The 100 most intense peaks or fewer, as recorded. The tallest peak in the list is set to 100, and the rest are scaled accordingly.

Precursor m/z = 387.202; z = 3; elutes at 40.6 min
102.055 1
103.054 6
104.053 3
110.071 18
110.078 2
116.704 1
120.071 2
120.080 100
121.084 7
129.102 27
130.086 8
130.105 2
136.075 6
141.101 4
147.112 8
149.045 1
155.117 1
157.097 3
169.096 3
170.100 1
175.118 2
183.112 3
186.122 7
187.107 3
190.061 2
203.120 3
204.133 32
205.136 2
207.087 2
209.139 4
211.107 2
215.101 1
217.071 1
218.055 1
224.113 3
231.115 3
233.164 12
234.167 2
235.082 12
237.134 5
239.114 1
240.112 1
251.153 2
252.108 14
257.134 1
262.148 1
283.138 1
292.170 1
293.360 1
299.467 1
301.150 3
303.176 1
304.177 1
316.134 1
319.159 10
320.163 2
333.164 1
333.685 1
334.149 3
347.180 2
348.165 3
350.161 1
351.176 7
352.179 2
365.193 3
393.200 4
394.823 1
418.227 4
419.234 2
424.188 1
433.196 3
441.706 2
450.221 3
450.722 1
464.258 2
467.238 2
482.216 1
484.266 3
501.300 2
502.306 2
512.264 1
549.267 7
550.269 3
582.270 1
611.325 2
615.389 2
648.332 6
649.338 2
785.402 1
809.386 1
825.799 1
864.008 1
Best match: FINHVMVDGK
Confidence in the match: secure
Theoretical neutral mass: 1158.5856 Da
Matched intensity: 76%
Cleavages seen: 8 of 9
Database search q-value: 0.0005
Peak identities: 120.08 Imm-F, 204.13 y2+, 129.10 y1-H2O+, 110.07 Imm-H, 252.11 internal NH, 233.16 a2+, 319.16 y3+, 147.11 y1+, 130.09 y1-NH3+, 121.08 Imm-F M+1, 186.12 y2-H2O+, 549.27 y5+, 351.18 internal NHV, 648.33 y6+, 237.13 internal HV, 418.23 y4+, 393.20 y7++, 209.14 internal HV-CO, 365.19 internal INH, 104.05 Imm-M, 203.12 internal VM-CO, 450.22 y8++, 224.11 internal NH-CO, 550.27 y5+ M+1, 231.12 internal VM, 301.15 y3-H2O+, 187.11 y2-NH3+, 205.14 y2+ M+1, 320.16 y3+ M+1, 130.11 y1-H2O+ M+1, 441.71 y8-NH3++, 234.17 a2+ M+1, 419.23 y4+ M+1, 464.26 internal INHV, 467.24 internal HVMV, 649.34 y6+ M+1, 611.33 b5+, 352.18 internal NHV M+1, 482.22 internal NHVM, 215.10 internal VD, 450.72 y8++ M+1

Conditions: Enzyme: trypsin. Instrument: Q Exactive; fragmentation: HCD.